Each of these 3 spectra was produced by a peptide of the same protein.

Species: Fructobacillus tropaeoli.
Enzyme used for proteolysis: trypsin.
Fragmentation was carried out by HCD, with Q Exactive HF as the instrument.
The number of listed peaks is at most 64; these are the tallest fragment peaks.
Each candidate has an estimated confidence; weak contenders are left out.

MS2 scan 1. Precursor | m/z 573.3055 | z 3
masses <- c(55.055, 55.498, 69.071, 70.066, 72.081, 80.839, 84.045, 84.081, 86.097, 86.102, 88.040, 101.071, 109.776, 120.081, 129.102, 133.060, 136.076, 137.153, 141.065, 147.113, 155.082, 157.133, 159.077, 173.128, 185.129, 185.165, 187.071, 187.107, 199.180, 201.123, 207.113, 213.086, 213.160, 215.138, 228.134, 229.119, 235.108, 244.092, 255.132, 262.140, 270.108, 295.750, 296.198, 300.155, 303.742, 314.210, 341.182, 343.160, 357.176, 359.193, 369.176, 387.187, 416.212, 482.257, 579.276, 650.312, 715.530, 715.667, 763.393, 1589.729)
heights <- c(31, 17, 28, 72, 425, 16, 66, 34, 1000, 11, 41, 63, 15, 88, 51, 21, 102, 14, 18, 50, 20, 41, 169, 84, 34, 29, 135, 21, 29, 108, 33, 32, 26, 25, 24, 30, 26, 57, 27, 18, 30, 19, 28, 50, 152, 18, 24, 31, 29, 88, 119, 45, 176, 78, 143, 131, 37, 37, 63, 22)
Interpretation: DALSILDQVIAYGPDK
Estimated confidence: 0.99
Next best: none
Ions assigned: 70.066: immonium P; 72.081: immonium V; 84.045: immonium Q-NH3; 84.081: immonium K-NH3; 86.097: immonium L/I; 88.040: a1; 101.071: immonium Q; 129.102: y1-H2O; 136.076: immonium Y; 147.113: y1; 155.082: internal GP; 157.133: internal AL-CO; 159.077: a2; 173.128: internal LS-CO; 185.129: internal AL; 185.165: internal VI-CO; 187.071: b2; 201.123: internal LS; 207.113: internal AY-CO; 213.086: internal PD; 213.160: internal VI; 228.134: internal QV; 229.119: internal LD; 235.108: internal AY; 244.092: internal DQ; 262.140: y2; 270.108: internal GPD; 300.155: b3; 341.182: y3-H2O; 343.160: internal DQV; 357.176: internal LDQ; 359.193: y3; 369.176: b4-H2O; 387.187: b4; 416.212: y4; 482.257: b5-H2O; 579.276: y5; 650.312: y6; 763.393: y7

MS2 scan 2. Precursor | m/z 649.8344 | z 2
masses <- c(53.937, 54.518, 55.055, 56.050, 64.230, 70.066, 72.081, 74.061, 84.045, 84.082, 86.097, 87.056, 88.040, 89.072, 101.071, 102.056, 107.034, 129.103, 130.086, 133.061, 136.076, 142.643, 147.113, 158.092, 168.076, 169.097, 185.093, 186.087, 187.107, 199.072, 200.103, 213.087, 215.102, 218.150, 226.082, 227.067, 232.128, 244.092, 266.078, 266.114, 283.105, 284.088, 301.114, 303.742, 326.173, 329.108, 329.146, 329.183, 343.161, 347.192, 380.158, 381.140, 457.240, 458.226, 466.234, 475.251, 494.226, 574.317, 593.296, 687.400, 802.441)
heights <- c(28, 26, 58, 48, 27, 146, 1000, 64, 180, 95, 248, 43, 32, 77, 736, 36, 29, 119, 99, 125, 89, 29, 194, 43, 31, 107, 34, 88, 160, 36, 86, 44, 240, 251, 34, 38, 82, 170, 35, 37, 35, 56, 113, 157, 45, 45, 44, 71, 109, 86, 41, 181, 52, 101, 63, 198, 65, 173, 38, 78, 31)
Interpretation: VDQGPDLVQEAK
Estimated confidence: 0.99
Next best: none
Ions assigned: 70.066: immonium P; 72.081: immonium V; 84.045: immonium E-H2O; 84.082: immonium K-NH3; 86.097: immonium L/I; 88.040: immonium D; 101.071: immonium Q; 102.056: immonium E; 129.103: y1-H2O; 130.086: y1-NH3; 147.113: y1; 158.092: internal QG-CO; 185.093: internal PD-CO; 186.087: internal QG; 187.107: a2; 213.087: internal PD; 215.102: b2; 218.150: y2; 244.092: internal DQ; 301.114: internal DQG; 326.173: internal PDL; 329.146: internal QEA; 329.183: y3-H2O; 343.161: b3; 347.192: y3; 457.240: y4-H2O; 458.226: y4-NH3; 475.251: y4; 574.317: y5; 687.400: y6

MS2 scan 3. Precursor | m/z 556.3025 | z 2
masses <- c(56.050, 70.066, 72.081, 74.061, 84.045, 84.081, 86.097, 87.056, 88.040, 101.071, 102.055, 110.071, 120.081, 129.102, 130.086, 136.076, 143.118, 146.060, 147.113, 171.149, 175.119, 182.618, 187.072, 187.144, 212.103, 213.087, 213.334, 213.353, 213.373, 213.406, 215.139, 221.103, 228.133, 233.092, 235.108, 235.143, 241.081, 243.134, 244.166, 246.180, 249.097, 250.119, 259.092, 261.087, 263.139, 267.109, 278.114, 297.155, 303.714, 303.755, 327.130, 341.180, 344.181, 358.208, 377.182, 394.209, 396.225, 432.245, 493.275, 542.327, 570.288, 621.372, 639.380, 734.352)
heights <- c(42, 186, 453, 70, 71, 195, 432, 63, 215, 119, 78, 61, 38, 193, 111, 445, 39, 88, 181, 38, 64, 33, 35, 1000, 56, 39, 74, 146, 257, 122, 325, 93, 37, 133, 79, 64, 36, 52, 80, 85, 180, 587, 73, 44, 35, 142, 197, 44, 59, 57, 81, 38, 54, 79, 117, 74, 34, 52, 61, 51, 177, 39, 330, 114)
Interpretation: TLEEPPAQVK
Estimated confidence: 0.99
Next best: none
Ions assigned: 70.066: immonium P; 72.081: immonium V; 74.061: a1; 84.045: immonium E-H2O; 84.081: immonium K-NH3; 86.097: immonium L/I; 101.071: immonium Q; 102.055: immonium E; 129.102: y1-H2O; 130.086: y1-NH3; 147.113: y1; 187.144: a2; 215.139: b2; 246.180: y2; 297.155: internal PAQ; 344.181: b3; 394.209: internal PPAQ; 396.225: internal PAQV; 493.275: internal PPAQV; 542.327: y5; 639.380: y6

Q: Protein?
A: DNA-directed DNA polymerase (FTRO_0070810, A0A3F3H4G5).

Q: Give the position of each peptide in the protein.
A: TLEEPPAQVK (129-138), DALSILDQVIAYGPDK (203-218), VDQGPDLVQEAK (624-635).

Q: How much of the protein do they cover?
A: 6% coverage, from 38 of 653 residues.